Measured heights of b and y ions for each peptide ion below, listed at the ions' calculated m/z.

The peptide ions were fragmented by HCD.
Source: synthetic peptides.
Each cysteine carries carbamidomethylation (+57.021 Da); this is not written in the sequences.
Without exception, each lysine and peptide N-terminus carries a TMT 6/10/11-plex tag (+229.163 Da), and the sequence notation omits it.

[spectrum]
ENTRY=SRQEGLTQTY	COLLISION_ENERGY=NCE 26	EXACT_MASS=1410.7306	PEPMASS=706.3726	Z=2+
182.081 11 <y1>
283.129 21 <y2>
394.217 2 <b5(2+)>
411.187 5 <y3>
450.759 6 <b6(2+)>
473.303 4 <b2>
501.283 13 <b7(2+)>
512.235 4 <y4>
565.312 71 <b8(2+)>
601.362 3 <b3>
615.836 100 <b9(2+)>
682.341 6 <y6>
730.405 16 <b4>
900.510 15 <b6>
1001.558 15 <b7>
1095.543 3 <y9>
1129.616 17 <b8>

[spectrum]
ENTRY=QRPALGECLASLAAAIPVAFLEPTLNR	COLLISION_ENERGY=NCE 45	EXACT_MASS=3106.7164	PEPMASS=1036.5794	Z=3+
120.081 11 <imm(F)>
175.119 25 <y1>
289.162 5 <y2>
341.714 2 <b4(2+)>
358.229 10 <b1>
398.256 3 <b5(2+)>
402.246 5 <y3>
426.766 3 <b6(2+)>
491.288 31 <b7(2+)>
503.294 4 <y4>
514.330 10 <b2>
571.303 85 <b8(2+)>
600.346 65 <y5>
627.845 74 <b9(2+)>
628.854 7 <y11(2+)>
663.364 94 <b10(2+)>
682.420 2 <b4>
685.396 3 <y12(2+)>
706.880 100 <b11(2+)>
729.389 8 <y6>
763.422 21 <b12(2+)>
795.504 4 <b5>
798.940 24 <b13(2+)>
834.459 6 <b14(2+)>
842.473 11 <y7>
852.525 3 <b6>
981.568 16 <b7>
989.541 10 <y8>
1060.579 16 <y9>
1141.599 12 <b8>
1159.647 6 <y10>
1213.659 3 <y23(2+)>
1254.683 6 <b9>
1256.700 55 <y11>
1297.704 11 <y25(2+)>
1325.720 6 <b10>
1369.784 4 <y12>
1412.752 8 <b11>
1511.858 2 <y14>
1582.895 2 <y15>

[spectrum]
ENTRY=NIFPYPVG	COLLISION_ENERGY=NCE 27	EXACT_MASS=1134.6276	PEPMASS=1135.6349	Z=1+
272.160 12 <y3>
344.213 8 <b1>
435.224 2 <y4>
457.297 31 <b2>
532.277 9 <y5>
604.366 100 <b3>
679.345 9 <y6>
701.418 6 <b4>
864.482 51 <b5>
961.534 1 <b6>
1060.603 15 <b7>

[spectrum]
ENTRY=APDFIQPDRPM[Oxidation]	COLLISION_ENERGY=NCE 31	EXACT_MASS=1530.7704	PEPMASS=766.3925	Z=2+
166.053 6 <y1>
263.106 21 <y2>
301.207 100 <b1>
419.207 22 <y3>
513.287 64 <b3>
616.292 3 <y10(2+)>
631.287 11 <y5>
635.343 50 <b9(2+)>
660.355 13 <b4>
683.869 10 <b10(2+)>
773.440 15 <b5>
872.429 3 <y7>
901.498 29 <b6>
1019.498 15 <y8>
1113.578 16 <b8>
1231.578 17 <y10>

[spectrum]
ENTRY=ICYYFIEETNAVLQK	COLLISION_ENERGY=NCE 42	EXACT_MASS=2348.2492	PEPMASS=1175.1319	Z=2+
343.254 69 <b1>
376.276 58 <y1>
503.285 100 <b2>
504.334 40 <y2>
617.418 41 <y3>
666.348 65 <b3>
716.487 16 <y4>
787.524 8 <y5>
829.412 80 <b4>
901.567 6 <y6>
976.480 60 <b5>
1002.615 5 <y7>
1089.564 22 <b6>
1218.607 12 <b7>
1260.700 2 <y9>
1347.649 6 <b8>
1448.697 2 <b9>

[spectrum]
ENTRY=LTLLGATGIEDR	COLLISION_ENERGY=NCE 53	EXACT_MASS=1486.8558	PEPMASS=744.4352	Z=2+
175.119 100 <y1>
290.146 32 <y2>
343.254 61 <b1>
419.188 3 <y3>
444.302 57 <b2>
532.273 1 <y4>
557.386 33 <b3>
589.294 3 <y5>
670.470 10 <b4>
690.342 1 <y6>
727.492 16 <b5>
761.379 1 <y7>
798.529 3 <b6>
818.400 2 <y8>
931.484 1 <y9>